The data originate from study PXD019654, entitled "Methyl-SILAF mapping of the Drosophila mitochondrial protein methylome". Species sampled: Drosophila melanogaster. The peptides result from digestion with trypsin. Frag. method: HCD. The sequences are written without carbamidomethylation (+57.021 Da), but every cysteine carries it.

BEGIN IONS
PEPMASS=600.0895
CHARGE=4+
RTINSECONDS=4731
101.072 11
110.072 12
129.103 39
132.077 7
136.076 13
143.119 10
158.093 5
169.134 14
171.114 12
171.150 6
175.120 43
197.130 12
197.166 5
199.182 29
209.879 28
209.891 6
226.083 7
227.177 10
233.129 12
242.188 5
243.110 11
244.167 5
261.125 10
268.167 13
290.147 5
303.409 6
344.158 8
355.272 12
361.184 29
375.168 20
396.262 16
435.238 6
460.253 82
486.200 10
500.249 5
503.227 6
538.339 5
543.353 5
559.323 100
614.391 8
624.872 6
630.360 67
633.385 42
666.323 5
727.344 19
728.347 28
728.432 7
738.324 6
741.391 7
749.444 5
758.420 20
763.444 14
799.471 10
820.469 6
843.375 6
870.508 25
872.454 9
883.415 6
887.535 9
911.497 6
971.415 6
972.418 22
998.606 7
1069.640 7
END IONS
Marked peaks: y1 at 175.120; y2 at 290.147; y3 at 361.184; y4 at 460.253; y5 at 559.323; y6 at 630.360; y7 at 758.420; b2 at 242.188; b3 at 355.272; b5 at 543.353; b6 at 614.391; b7 at 728.432; b8 at 799.471; b9 at 870.508; b10 at 998.606; b13^2 at 633.385; b15^2 at 763.444; b16^2 at 820.469; y1-NH3 at 158.093; y3-NH3 at 344.158; y7-NH3 at 741.391; b3-H2O^2 at 169.134; b13-NH3^2 at 624.872; b18-NH3^2 at 911.497; int(VA-CO) at 143.119; int(VA) at 171.114; int(PV) at 197.130; int(LI-CO) at 199.182; int(LI) at 227.177; int(PY-CO) at 233.129; int(NQ) at 243.110; int(PY) at 261.125; int(PVA) at 268.167; int(PYN) at 375.168; int(AKPV) at 396.262; int(PYNQ) at 503.227; imm. Q at 101.072; imm. Y at 136.076
Candidate: KLISTANAAKPVAPYNQAVVADR, probability 99%
Mods: none | Monoisotopic mass: 2396.3176 Da | Precursor mass error: +4.7 ppm | Cleavages seen: 17 of 22 | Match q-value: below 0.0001 | From protein: RutC family protein UK114 (UK114, Q9V3W0) | Residues: 7-29 | Protein's organism: Drosophila melanogaster | Neutral mass: 2396.329 Da